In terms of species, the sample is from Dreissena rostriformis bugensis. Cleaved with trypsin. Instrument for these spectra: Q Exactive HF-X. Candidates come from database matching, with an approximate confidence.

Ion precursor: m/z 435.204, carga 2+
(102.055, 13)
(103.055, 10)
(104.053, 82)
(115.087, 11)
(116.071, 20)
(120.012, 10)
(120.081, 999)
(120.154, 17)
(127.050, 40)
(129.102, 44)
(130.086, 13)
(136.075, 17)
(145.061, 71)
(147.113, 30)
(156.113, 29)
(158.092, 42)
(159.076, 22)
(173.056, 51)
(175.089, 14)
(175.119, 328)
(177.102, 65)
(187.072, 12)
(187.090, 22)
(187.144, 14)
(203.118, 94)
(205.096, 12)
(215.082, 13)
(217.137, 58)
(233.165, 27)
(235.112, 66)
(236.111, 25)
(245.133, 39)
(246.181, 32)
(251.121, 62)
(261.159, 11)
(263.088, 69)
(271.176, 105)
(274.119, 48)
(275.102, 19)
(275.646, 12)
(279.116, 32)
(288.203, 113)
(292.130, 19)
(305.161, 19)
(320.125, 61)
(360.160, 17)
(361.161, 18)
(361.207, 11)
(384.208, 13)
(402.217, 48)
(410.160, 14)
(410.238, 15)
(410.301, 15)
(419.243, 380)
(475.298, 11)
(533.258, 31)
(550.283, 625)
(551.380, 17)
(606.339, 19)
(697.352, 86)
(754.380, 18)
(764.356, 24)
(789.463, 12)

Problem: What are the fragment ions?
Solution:
ion	m/z
y1 +R	175.12
y2 +L	288.20
y3 +M	419.24
y4 +M	550.28
y4(2+)	275.65
y5 +F	697.35
y6 +G	754.38
b2 +DG	173.06
b3 +F	320.13
y1-NH3	158.09
y2-NH3	271.18
y3-NH3	402.22
y4-NH3	533.26
a2	145.06
a3	292.13
internal GF-CO	177.10
internal GF	205.10
internal ML-CO	217.14
internal ML	245.13
internal FM-CO	251.12
internal MM	263.09
internal FM	279.12
imm. M	104.05
imm. F	120.08

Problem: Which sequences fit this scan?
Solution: DGFMMLR - 99%

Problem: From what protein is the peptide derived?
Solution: Sulfotransferase domain-containing protein (DPMN_031706, A0A9D4M3L8, Dreissena polymorpha), residues 301 to 307.

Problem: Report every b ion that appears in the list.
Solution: b2 and b3.